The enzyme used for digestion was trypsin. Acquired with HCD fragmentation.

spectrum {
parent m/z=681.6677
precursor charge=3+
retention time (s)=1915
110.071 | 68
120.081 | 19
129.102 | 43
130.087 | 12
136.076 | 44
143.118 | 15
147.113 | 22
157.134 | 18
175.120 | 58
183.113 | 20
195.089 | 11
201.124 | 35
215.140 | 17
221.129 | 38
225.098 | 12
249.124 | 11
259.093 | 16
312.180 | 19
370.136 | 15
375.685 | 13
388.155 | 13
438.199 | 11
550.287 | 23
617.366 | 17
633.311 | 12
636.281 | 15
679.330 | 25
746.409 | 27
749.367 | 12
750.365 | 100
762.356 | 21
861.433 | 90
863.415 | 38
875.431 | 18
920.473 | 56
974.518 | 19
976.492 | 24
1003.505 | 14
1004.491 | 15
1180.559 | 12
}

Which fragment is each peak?
175.120	y1 +R
312.180	y2 +H
550.287	y4 +TH
679.330	y5 +E
750.365	y6 +A
375.685	y6^2
920.473	y8 +GI
249.124	b2 +TF
636.281	b5 +SHY
749.367	b6 +L
863.415	b7 +N
976.492	b8 +L
1180.559	b10 +M(ox)G
1003.505	y9-CH4SO
221.129	a2
225.098	internal SH
110.071	imm. H
120.081	imm. F
136.076	imm. Y

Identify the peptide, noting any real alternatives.
1. TFSHYLNLM(ox)GIAETHHR, 99%

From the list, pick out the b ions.
b2, b5, b6, b7, b8 and b10.

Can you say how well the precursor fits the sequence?
The deviation from the calculated m/z of 681.6670 is +1.0 ppm.

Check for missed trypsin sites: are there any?
There are none.

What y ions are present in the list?
y1, y2, y4, y5, y6 and y8.